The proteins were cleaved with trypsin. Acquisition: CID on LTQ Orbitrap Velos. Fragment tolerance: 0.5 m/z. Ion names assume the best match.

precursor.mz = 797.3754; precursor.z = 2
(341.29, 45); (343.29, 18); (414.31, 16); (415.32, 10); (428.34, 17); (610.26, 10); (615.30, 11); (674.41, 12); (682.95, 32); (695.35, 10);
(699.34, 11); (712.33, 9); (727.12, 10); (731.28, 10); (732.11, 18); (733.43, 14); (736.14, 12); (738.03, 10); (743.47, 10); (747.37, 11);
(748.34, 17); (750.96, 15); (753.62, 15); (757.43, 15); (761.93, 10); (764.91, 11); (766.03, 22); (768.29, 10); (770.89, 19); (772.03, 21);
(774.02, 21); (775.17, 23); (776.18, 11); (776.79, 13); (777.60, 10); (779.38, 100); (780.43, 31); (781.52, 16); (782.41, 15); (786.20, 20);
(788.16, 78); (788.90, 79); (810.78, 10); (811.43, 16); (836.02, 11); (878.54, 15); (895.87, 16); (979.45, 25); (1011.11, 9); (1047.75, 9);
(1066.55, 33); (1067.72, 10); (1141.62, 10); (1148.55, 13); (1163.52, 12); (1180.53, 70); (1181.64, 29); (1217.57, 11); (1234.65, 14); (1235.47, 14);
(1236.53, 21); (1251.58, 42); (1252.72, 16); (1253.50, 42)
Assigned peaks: y3 at 341.29; y4 at 428.34; y8 at 878.54; y9 at 979.45; y10 at 1066.55; y11 at 1180.53; y12 at 1251.58; y13^2 at 682.95; b3 at 343.29; b4 at 414.31; b6 at 615.30; b12 at 1253.50; y11-NH3 at 1163.52; b7-NH3 at 699.34; b11-H2O at 1148.55; b12-H2O at 1235.47; b12-NH3 at 1236.53; y7 or y14-H2O^2 at 731.28; parent-H2O^2 at 788.16; y10 M+1 at 1067.72; y11 M+1 at 1181.64; y12 M+1 at 1252.72
Peptide call: NDLANSTM[Oxidation]TTTSPPK
Chance of being right: 0.99
Calculated mass: 1592.7352 Da
Intensity explained: 44%
Neutral mass: 1592.736 Da
Termini: one end was not made by the enzyme
Order not fixed by the main ion series: N1-D2, M8-T11, P13-K15